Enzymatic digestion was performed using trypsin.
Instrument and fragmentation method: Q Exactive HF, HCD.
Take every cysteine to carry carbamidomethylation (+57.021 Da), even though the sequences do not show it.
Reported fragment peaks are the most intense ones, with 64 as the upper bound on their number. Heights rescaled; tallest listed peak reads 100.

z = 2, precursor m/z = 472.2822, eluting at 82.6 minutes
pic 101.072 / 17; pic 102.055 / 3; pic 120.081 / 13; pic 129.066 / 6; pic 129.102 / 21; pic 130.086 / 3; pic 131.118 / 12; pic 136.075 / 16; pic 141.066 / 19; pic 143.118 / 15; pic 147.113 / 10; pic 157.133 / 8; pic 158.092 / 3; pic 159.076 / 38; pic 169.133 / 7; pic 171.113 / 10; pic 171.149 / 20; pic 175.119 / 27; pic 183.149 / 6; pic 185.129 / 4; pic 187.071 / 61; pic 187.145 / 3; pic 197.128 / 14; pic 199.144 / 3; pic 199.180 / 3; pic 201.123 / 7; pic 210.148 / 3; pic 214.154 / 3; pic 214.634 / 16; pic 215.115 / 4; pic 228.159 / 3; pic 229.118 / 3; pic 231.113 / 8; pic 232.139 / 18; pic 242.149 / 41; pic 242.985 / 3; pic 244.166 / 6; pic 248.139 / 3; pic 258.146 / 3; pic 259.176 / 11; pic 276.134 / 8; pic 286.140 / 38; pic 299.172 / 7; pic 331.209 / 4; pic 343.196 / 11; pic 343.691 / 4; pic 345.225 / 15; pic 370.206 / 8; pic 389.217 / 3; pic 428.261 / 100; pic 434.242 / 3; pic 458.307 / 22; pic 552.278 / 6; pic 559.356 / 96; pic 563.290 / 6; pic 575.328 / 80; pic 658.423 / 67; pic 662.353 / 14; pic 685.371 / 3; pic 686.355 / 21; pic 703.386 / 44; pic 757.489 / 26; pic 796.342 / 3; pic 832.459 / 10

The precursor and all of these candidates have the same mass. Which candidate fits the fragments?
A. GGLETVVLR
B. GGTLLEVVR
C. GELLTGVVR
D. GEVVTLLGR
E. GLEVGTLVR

D, namely GEVVTLLGR.

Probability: 99%
Ion assignments: 102.055 E immonium | 158.092 y1-NH3 | 159.076 a2 | 175.119 y1 | 187.071 b2 | 215.115 y2-NH3 | 232.139 y2 | 258.146 a3 | 286.140 b3 | 345.225 y3 | 458.307 y4 | 559.356 y5 | 658.423 y6 | 757.489 y7